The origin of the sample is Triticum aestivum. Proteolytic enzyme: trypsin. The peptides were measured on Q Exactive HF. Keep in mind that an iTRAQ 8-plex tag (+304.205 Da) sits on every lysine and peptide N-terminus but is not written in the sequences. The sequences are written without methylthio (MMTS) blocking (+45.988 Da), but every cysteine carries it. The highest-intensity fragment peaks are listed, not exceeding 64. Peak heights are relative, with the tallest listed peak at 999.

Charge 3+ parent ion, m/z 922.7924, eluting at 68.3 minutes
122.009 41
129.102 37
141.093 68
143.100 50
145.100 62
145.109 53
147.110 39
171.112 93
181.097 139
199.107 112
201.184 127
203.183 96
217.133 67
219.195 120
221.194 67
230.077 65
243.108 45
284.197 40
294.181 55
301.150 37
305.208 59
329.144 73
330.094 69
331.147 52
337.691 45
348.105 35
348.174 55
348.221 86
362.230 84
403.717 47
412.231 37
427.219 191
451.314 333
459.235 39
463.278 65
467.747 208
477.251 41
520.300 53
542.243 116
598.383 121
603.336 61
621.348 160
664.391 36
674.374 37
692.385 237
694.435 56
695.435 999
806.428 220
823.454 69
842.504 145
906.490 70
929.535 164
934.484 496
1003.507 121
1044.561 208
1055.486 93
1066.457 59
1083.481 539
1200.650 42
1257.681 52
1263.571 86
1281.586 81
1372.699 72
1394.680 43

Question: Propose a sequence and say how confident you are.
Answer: GTGTANQCPTIDGGVDSFPFK (prob. 99%)

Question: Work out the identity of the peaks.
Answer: [(171.112, "int. PT-CO"), (181.097, "int. PT-H2O"), (199.107, "int. PT"), (230.077, "int. DGG"), (243.108, "int. NQ"), (305.208, "tag ion"), (329.144, "int. DGGV"), (330.094, "int. CPT-H2O"), (348.105, "int. CPT"), (348.221, "y3++"), (362.230, "b1+"), (427.219, "int. PTID"), (451.314, "y1+"), (463.278, "b2+"), (520.300, "b3+"), (598.383, "y2+"), (603.336, "b4-H2O+"), (621.348, "b4+"), (664.391, "a5+"), (674.374, "b5-H2O+"), (692.385, "b5+"), (695.435, "y3+"), (806.428, "b6+"), (842.504, "y4+"), (906.490, "a7+"), (929.535, "y5+"), (934.484, "b7+"), (1044.561, "y6+"), (1055.486, "a8+"), (1066.457, "b8-NH3+"), (1083.481, "b8+"), (1200.650, "y8+"), (1257.681, "y9+"), (1263.571, "b10-H2O+"), (1281.586, "b10+"), (1372.699, "y10+")]

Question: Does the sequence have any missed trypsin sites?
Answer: None.

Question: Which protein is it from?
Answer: Oxygen-evolving enhancer protein 1, chloroplastic (PSBO, P27665), residues 101 to 121; it is shared, with other genes numbering 2.

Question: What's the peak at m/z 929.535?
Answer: The ion at m/z 929.535 is y5+, corresponding to the last 5 residues (SFPFK), charge 1+.